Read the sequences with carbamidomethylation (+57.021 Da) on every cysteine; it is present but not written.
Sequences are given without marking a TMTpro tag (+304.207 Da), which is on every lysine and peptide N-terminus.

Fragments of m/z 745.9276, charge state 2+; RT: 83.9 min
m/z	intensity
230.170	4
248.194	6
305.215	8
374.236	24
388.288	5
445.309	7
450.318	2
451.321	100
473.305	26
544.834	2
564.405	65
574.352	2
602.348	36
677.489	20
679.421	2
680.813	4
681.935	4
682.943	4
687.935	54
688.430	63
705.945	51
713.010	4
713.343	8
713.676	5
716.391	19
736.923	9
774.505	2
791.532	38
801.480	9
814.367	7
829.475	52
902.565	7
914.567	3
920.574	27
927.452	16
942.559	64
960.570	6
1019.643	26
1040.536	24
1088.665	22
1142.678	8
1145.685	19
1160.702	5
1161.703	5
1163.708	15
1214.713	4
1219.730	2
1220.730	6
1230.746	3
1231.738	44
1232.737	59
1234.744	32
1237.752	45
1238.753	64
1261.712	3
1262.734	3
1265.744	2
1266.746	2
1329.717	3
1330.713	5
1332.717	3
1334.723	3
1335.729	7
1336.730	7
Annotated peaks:
451.32: y1+ +K
564.41: y2+ +I
677.49: y3+ +L
791.53: y4+ +N
920.57: y5+ +E
1019.64: y6+ +V
814.37: b4+
927.45: b5+ +L
1040.54: b6+ +I
774.51: y4-NH3+
902.57: y5-H2O+
473.31: b2-H3PO4+
602.35: b3-H3PO4+
716.39: b4-H3PO4+
829.48: b5-H3PO4+
942.56: b6-H3PO4+
736.92: precursor-H2O++
305.22: whole tag
Best match: S[+79.9663]VENLIK (tentative); alternatively S[+79.9663]VENIIK (tentative)
Neutral mass: 1489.841 Da

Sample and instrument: The sample material stems from Plasmodium falciparum 3D7. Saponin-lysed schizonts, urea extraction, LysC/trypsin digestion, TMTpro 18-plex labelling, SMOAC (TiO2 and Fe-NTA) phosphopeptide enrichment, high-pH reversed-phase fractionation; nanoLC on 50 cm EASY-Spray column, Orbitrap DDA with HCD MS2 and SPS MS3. Experimental condition: strain: 3D7; material: schizonts; treatment: compound 2 for 2 h then washout for 15 min; extract: phosphopeptides (SMOAC TiO2 and Fe-NTA), high pH reversed-phase fraction; tmt mix: PKG-GFP control, pkg T695A and pkg T695E lines (rapamycin treated), 3 biological x 2 technical replicates; fraction: 4. Digestion was done with trypsin. For these measurements the instrument was Orbitrap Eclipse and fragmentation was done by CID.